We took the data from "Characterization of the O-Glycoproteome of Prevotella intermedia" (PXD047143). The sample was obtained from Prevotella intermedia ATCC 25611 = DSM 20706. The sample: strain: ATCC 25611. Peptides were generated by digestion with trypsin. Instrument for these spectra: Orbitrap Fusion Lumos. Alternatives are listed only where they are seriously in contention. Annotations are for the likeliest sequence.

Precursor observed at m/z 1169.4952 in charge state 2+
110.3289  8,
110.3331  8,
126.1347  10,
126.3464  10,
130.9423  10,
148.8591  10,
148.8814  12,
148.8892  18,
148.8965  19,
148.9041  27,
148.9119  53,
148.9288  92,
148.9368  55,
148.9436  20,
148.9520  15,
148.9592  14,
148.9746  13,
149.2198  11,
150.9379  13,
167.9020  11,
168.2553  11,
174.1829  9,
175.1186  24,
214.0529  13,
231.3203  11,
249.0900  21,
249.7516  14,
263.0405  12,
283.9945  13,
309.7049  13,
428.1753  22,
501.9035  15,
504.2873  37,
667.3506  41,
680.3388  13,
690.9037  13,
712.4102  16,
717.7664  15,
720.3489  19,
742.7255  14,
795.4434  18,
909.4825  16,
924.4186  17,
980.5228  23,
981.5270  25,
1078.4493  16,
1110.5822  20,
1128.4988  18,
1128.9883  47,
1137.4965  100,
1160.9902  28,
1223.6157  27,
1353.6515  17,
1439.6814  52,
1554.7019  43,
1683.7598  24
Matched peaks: 175.1186 -> y1+ | 504.2873 -> y4+ | 667.3506 -> y5+ | 795.4434 -> y6+ | 909.4825 -> y7+ | 980.5228 -> y8+ | 1223.6157 -> y10+ | 1439.6814 -> y12+ | 720.3489 -> y12++ | 1554.7019 -> y13+ | 1683.7598 -> y14+ | 249.0900 -> b2+ | 428.1753 -> b4-CH4SO+ | 1137.4965 -> p-CH4SO++ | 1160.9902 -> p-NH3++ | 981.5270 -> y8+ 13C
Leading candidate: TM[Oxidation]QDYEDSENEANKYSNKR - near certain, 99%
Molecular formula: C94H144N28O40S
Precursor error: -2.4 ppm
Bonds covered: 11 of 18
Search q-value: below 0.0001
Neutral mass: 2336.976 Da